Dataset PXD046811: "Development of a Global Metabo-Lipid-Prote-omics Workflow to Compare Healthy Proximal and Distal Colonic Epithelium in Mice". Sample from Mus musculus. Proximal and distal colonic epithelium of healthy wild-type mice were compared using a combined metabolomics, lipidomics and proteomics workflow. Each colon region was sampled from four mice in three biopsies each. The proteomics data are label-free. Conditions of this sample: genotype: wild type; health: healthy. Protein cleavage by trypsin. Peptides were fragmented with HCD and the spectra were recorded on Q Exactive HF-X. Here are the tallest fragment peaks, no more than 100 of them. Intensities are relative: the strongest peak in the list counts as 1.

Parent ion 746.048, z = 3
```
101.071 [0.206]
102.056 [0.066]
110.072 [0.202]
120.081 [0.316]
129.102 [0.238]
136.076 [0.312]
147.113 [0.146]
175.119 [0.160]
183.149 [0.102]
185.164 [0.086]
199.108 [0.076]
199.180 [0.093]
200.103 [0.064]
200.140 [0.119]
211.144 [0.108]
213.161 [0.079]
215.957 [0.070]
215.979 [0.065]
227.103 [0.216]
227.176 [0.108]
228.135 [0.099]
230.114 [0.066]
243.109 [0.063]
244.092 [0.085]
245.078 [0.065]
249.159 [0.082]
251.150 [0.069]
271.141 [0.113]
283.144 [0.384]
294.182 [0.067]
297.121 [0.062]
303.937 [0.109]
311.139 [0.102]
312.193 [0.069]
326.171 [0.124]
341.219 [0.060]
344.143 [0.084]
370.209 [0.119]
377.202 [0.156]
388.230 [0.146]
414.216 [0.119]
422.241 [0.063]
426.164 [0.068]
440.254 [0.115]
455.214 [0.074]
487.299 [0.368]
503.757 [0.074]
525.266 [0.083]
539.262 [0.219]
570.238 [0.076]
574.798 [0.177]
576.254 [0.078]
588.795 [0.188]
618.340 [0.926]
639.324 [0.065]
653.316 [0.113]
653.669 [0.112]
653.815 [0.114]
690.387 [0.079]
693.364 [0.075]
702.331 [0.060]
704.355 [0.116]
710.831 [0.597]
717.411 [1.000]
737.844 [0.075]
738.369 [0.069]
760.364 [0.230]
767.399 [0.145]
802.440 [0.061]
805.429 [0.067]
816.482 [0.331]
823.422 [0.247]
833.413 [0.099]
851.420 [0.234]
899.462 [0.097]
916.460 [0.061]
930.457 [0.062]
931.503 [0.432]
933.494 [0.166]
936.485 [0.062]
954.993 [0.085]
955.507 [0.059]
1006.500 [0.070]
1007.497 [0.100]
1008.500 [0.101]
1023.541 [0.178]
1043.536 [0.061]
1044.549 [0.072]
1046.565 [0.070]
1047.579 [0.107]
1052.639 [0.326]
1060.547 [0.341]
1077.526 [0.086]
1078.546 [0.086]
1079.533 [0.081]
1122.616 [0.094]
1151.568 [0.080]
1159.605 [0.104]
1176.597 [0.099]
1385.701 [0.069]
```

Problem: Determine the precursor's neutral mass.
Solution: The calculation (m/z − 1.00728) × 3 returns 2235.122 Da.

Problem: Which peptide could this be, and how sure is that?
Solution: {"FYQHKFPEVEDVVMVNVR": "99%"}

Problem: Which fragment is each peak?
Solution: 101.071 = imm Q, 102.056 = imm E, 110.072 = imm H, 120.081 = imm F, 136.076 = imm Y, 175.119 = y1, 199.108 = int. PE-CO, 227.103 = int. PE, 245.078 = int. ED, 283.144 = a2, 311.139 = b2, 326.171 = int. PEV, 344.143 = int. VED, 388.230 = y3, 455.214 = int. PEVE, 487.299 = y4, 539.262 = b8++, 570.238 = int. PEVED, 576.254 = b4, 588.795 = b9++, 618.340 = y5, 653.316 = b10++, 653.815 = b10++ M+1, 693.364 = y12++, 704.355 = b5, 710.831 = b11++, 717.411 = y6, 760.364 = b12++, 816.482 = y7, 823.422 = a6, 833.413 = b6-H2O, 851.420 = b6, 899.462 = y15++, 930.457 = b7-H2O, 931.503 = y8, 954.993 = y16-NH3++, 1060.547 = y9, 1077.526 = b8, 1159.605 = y10, 1385.701 = y12

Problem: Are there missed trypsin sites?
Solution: Missed after K5; count 1.

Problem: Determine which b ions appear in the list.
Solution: b2, b4, b5, b6, b8, b9, b10, b11 and b12.